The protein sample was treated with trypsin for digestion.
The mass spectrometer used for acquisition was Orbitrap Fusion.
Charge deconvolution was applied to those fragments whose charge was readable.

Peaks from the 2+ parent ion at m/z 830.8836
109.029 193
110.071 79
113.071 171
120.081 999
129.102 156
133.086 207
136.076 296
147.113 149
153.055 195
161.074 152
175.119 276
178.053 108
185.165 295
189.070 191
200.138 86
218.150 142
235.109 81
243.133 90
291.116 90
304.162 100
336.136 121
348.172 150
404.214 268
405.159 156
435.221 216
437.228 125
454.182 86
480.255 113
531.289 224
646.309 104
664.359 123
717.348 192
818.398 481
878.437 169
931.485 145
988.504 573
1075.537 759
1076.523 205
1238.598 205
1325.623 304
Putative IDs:
  GMFSYSGLTADQVER (prob. 0.99)
Chemical formula: C71H109N19O25S
Monoisotopic mass: 1659.7563 Da
Matched intensity: 61%
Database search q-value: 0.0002
Order taken from the database: G1-M2, Q12-V13
Identified fragments:
m/z 120.081: imm. F
m/z 136.076: imm. Y
m/z 161.074: a_2
m/z 175.119: y_1
m/z 189.070: b_2
m/z 235.109: FS internal
m/z 304.162: y_2
m/z 336.136: b_3
m/z 405.159: b_4-H2O
m/z 531.289: y_4
m/z 646.309: y_5
m/z 717.348: y_6
m/z 818.398: y_7
m/z 931.485: y_8
m/z 988.504: y_9
m/z 1075.537: y_10
m/z 1238.598: y_11
m/z 1325.623: y_12